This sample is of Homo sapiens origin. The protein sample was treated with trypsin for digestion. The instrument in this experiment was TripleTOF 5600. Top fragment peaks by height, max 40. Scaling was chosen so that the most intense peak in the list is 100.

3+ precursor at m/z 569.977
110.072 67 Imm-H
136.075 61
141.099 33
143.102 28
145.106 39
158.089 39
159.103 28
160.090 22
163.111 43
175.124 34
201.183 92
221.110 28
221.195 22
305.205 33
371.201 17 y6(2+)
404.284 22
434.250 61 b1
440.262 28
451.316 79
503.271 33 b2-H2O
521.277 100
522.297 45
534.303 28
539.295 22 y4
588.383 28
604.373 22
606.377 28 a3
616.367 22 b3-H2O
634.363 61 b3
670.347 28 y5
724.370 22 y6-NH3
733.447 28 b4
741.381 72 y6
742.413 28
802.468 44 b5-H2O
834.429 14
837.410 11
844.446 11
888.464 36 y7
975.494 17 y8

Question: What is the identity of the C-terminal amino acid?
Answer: Arginine, i.e. R.

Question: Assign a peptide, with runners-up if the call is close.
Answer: (+304.21)-ESLVSFAMQHVR 99%

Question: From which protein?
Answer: DnaJ homolog subfamily C member 10 (DNAJC10, Q8IXB1), residues 223 to 234.

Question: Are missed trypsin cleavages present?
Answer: None were missed.